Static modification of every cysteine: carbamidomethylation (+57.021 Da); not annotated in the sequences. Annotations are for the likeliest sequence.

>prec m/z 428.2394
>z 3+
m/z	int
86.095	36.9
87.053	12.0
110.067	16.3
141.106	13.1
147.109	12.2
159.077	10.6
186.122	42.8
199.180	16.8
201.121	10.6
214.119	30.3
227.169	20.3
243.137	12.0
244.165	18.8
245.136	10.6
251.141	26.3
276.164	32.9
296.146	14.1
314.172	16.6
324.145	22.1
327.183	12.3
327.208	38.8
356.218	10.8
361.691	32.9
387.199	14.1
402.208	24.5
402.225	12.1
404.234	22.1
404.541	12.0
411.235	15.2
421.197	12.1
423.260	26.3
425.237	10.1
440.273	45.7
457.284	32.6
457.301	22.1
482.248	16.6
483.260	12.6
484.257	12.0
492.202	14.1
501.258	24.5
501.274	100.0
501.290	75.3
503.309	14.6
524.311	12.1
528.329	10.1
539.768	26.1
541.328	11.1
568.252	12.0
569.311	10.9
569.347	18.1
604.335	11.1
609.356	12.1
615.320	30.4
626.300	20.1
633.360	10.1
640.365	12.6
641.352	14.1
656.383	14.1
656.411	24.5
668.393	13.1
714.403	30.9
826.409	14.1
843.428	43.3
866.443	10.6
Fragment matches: y2 +TR = 276.164; y4 +PQ = 501.274; y4++ = 251.141; y5 +N = 615.320; y6 +V = 714.403; y7 +E = 843.428; b2 +NV = 214.119; b3 +L = 327.208; b6 +IEV = 668.393; y3-NH3 = 387.199; y4-H2O = 483.260; y4-NH3 = 484.257; y7-NH3 = 826.409; b4-NH3 = 423.260; a2 = 186.122; int(LIE) = 356.218; immonium L/I = 86.095
Proposed peptide: NVLIEVNPQTR
Match probability: 99%
PTMs: none
Monoisotopic mass: 1281.7041 Da
Explained intensity: 38%
Cleavages seen: 7 of 10
Protein match: Ribosomal RNA small subunit methyltransferase NEP1 (EMG1, Q92979)
Protein positions: 115-125
Organism: Homo sapiens
Stretches of unproven order: N1-V2, P8-Q9, T10-R11

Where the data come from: Sample from Homo sapiens. Protein digestion was performed with trypsin. The experiment used TripleTOF 5600 as its mass spectrometer.